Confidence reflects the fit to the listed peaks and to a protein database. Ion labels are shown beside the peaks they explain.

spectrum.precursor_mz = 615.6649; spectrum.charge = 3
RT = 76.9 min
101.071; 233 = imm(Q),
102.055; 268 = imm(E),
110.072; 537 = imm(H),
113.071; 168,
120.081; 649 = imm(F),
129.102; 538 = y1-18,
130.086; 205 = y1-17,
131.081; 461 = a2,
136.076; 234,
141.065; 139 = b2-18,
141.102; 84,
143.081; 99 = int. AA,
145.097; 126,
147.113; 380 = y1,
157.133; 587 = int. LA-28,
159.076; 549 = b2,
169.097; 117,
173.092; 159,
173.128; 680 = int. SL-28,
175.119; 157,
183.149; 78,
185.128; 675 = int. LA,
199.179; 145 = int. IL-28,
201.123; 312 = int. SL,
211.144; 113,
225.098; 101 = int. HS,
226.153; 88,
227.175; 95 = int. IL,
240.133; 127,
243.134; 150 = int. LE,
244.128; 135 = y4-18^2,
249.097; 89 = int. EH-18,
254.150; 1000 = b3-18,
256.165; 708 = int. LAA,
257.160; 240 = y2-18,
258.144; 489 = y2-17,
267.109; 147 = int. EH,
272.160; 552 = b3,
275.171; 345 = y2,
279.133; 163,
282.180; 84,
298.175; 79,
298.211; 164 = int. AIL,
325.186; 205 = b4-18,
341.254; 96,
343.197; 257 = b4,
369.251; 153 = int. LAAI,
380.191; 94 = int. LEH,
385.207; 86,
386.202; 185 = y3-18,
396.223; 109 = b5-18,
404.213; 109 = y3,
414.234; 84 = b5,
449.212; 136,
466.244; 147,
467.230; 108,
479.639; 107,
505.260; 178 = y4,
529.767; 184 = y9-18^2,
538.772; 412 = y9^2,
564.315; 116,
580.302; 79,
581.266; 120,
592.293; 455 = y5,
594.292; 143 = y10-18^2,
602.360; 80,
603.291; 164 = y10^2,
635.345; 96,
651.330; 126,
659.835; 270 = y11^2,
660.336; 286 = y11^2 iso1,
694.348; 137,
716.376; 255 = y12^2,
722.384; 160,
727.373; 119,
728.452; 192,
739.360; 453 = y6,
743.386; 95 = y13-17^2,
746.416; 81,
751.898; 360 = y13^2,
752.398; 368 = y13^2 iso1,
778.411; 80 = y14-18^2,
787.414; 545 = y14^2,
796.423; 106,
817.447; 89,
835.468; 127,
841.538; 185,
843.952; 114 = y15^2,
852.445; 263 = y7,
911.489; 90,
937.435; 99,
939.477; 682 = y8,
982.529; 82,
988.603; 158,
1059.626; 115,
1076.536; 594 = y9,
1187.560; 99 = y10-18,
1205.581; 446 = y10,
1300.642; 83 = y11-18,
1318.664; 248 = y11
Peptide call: ASLAAILEHSLFSTEQK
Confidence: 0.99
Theoretical neutral mass: 1843.9680 Da; Explained intensity: 79%; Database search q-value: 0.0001; Taxon: Homo sapiens

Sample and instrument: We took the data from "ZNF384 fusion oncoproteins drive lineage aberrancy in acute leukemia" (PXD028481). Species: Homo sapiens. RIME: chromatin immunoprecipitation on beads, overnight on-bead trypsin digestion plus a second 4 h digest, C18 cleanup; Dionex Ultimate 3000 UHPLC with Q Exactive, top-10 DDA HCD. Proteins were digested with trypsin. Spectra were acquired by HCD fragmentation; the instrument was Q Exactive.